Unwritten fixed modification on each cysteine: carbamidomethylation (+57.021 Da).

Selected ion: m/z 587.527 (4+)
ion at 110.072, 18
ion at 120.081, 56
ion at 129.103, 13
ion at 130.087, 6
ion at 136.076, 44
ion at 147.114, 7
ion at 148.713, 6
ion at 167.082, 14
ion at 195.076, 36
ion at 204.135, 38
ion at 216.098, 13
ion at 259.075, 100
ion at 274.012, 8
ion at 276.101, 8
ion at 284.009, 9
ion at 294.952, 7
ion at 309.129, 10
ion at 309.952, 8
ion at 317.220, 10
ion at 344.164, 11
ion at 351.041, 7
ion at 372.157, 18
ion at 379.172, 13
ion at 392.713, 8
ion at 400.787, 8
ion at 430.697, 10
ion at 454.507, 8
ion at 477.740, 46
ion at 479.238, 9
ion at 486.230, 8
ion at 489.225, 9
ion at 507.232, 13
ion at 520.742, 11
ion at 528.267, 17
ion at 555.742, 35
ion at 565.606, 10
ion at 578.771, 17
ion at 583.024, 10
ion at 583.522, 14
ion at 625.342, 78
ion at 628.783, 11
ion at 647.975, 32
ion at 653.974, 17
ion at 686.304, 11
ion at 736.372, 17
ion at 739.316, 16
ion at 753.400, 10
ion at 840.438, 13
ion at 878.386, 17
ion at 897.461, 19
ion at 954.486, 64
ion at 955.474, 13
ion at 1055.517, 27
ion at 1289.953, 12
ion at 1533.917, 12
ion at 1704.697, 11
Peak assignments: y_1 +K = 147.11, y_2 +G = 204.14, y_3 +L = 317.22, y_6 +GNH = 625.34, y_7 +Q = 753.40, y_8 +S = 840.44, y_9 +G = 897.46, y_10 +G = 954.49, y_10^2 = 477.74, y_11 +T = 1055.52, y_11^2 = 528.27, b_2 +QM(ox) = 276.10, b_4 +LP = 486.23, y_1-H2O = 129.10, y_1-NH3 = 130.09, y_7-NH3 = 736.37, b_2-NH3 = 259.08, b_3-NH3 = 372.16, b_8-NH3 = 878.39, b_9-H2O^2 = 520.74, prec-H2O^4 = 583.02, SQ internal = 216.10, GNH internal = 309.13, PGHS internal = 379.17, PGHSQ internal = 507.23, imm(H) = 110.07, imm(F) = 120.08, imm(Y) = 136.08
Top candidate: QM(ox)LPGHSQYSFTGGSQGNHLGK
Confidence: almost certain, 99%
Modified residues: oxidation on M2
Bond coverage: 11 of 21
Protein match: Storkhead-box protein 1 (STOX1, Q6ZVD7)
Measured neutral mass: 2346.079 Da
Stretches of unproven order: Q1-M2, L3-P4, G5-F11, G17-H19

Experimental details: The sample material stems from Homo sapiens. The sample was digested using trypsin. Acquired with HCD fragmentation.